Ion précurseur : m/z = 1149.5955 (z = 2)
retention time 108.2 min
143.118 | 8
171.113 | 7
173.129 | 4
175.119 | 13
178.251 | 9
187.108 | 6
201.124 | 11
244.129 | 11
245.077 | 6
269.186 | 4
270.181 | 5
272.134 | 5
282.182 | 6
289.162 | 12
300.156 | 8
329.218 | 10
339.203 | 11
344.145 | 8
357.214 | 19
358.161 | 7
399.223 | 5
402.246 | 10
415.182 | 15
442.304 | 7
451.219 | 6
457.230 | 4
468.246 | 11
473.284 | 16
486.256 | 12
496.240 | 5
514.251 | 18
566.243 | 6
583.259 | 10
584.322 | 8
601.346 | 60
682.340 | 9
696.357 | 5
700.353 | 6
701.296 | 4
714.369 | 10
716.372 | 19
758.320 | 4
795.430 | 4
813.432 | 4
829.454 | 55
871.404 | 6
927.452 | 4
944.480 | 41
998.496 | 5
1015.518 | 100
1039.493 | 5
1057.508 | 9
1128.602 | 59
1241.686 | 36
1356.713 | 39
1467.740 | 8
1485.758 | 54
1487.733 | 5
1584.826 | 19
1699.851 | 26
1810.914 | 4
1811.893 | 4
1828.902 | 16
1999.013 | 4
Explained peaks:
ion	m/z
y1 +R	175.12
y2 +N	289.16
y3 +L	402.25
y4 +A	473.28
y5 +Q	601.35
y6 +D	716.37
y7 +L	829.45
y8 +D	944.48
y9 +A	1015.52
y10 +I	1128.60
y11 +L	1241.69
y12 +D	1356.71
y13 +E	1485.76
y14 +V	1584.83
y15 +D	1699.85
y16 +E	1828.90
y18 +GL	1999.01
b2 +IS	201.12
b4 +VG	357.21
b7 +LED	714.37
b8 +V	813.43
b10 +ED	1057.51
y2-17	272.13
y8-17	927.45
y9-17	998.50
y13-18	1467.74
b3-18	282.18
b4-18	339.20
b7-18	696.36
b8-18	795.43
b10-18	1039.49
a2	173.13
a4	329.22
internal GL-28	143.12
internal GL	171.11
internal SV	187.11
internal SVG	244.13
internal ED	245.08
internal VGL	270.18
internal GLE	300.16
internal EDV	344.15
internal LED	358.16
internal VGLE	399.22
internal GLED	415.18
internal LEDV	457.23
Proposed peptide: ISVGLEDVEDLIADLDQALNR 0.99
Mods: none | Chemical formula: C98H164N26O37 | Theoretical neutral mass: 2297.1751 Da | Matched intensity: 85% | Cleavages seen: 19 of 20 | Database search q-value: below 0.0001 | Order taken from the database: I1-S2

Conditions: The analysed material came from Moorella thermoacetica ATCC 39073. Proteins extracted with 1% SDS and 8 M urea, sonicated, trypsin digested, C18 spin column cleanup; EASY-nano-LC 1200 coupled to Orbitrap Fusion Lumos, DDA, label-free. Recorded for this sample: strain: ATCC 39073. Enzyme used for proteolysis: trypsin. Fragmentation was carried out by HCD, with Orbitrap Fusion Lumos as the instrument.